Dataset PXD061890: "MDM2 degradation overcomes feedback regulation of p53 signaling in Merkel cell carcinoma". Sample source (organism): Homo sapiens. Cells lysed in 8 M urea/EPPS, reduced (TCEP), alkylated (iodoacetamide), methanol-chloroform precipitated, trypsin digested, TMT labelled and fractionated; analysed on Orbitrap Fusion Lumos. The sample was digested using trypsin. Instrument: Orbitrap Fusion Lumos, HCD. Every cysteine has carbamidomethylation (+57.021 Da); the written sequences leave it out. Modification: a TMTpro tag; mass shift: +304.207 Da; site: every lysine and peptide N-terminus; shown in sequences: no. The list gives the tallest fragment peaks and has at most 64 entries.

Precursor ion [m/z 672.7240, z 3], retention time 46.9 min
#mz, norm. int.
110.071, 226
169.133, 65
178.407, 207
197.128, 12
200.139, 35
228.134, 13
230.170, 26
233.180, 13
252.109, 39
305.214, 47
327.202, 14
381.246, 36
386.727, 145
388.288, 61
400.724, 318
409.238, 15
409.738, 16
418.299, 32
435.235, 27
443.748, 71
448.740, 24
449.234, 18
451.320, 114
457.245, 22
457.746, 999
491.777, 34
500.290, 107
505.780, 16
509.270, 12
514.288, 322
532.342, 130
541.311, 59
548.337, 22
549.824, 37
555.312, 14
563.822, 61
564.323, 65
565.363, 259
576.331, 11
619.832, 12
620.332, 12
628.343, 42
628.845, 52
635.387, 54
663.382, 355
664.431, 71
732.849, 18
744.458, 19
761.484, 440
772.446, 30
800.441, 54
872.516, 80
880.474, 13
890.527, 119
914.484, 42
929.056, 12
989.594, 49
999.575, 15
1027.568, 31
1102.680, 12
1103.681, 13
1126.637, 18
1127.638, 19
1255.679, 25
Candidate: LNMHNLVEPVNK
Probability correct: 0.99
Close rivals: none in contention
Mass error: +0.9 ppm
Intensity explained: 83%
Cleavages seen: 11 of 11
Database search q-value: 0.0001
Source protein: mRNA-decapping enzyme 1A (DCP1A, Q9NPI6)
Residues: 73-84
Species: Homo sapiens
Neutral mass: 2015.150 Da
Assigned peaks:
110.07	imm H
169.13	int PV-28
197.13	int PV
200.14	int NL-28
228.13	int NL
252.11	int HN
305.21	whole tag
327.20	int NLV
381.25	y4^2
400.72	b4^2
418.30	b1
448.74	b5-18^2
449.23	b5-17^2
451.32	y1
457.75	b5^2
505.78	b6-17^2
514.29	b6^2
532.34	b2
548.34	y2-17
555.31	b7-17^2
563.82	b7^2
564.32	b7^2 isotope
565.36	y2
619.83	b8-17^2
620.33	b8-17^2 isotope
628.34	b8^2
628.85	b8^2 isotope
635.39	a3
663.38	b3
664.43	y3
744.46	y4-17
761.48	y4
772.45	a4
800.44	b4
872.52	y5-18
890.53	y5
914.48	b5
989.59	y6
999.58	a6
1027.57	b6
1102.68	y7
1103.68	y7 isotope
1126.64	b7
1127.64	b7 isotope
1255.68	b8